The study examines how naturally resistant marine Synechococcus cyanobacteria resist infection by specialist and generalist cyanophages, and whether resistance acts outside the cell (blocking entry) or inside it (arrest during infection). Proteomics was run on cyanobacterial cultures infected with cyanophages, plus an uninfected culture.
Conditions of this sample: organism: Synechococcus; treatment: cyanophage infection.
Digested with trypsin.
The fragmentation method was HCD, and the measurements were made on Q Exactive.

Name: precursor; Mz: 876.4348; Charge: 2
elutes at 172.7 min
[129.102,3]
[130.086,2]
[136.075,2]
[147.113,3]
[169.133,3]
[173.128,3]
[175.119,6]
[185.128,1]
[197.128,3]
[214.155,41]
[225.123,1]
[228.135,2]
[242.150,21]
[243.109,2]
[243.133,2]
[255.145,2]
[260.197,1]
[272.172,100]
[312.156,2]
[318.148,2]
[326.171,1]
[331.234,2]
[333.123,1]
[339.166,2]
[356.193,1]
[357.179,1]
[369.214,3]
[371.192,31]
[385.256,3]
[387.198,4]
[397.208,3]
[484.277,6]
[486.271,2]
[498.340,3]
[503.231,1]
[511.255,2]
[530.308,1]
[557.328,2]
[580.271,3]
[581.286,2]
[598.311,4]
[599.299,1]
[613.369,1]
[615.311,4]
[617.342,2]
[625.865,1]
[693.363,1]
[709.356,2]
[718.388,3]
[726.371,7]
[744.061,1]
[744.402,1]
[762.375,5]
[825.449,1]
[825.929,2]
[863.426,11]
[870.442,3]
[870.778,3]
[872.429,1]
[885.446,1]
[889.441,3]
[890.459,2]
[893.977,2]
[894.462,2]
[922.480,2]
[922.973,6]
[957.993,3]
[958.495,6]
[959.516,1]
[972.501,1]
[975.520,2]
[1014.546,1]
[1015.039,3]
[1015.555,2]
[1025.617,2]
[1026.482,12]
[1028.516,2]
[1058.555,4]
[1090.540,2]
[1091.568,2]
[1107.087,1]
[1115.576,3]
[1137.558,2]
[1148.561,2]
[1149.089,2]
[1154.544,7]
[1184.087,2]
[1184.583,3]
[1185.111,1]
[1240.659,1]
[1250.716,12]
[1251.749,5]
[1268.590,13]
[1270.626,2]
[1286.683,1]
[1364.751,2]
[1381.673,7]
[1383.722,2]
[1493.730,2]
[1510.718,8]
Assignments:
m/z 272.172: y(2)
m/z 371.192: LE[Methyl]N internal
m/z 1268.590: y(10)
m/z 1026.482: y(8)
m/z 863.426: y(7)
m/z 726.371: b(6)
m/z 1154.544: y(9)
m/z 175.119: y(1)
m/z 484.277: b(4)
m/z 762.375: y(6)
m/z 615.311: y(5)
m/z 387.198: y(3)
m/z 889.441: b(7)
m/z 709.356: b(6)-NH3
m/z 243.109: NQ internal
m/z 136.075: immonium Y
m/z 312.156: VDP internal
m/z 486.271: y(4)
m/z 255.145: y(2)-NH3
m/z 1137.558: b(9)
Top hit: LLE[Methyl]NNQYTFEVDPR
Match probability: 0.85
Modifications: methylation on E3 | Calculated monoisotopic mass: 1750.8526 Da | Precursor error: +1.4 ppm | Cleavages seen: 10 of 13 | Precursor neutral mass: 1750.855 Da | Residues whose order the peaks leave open: L1-N4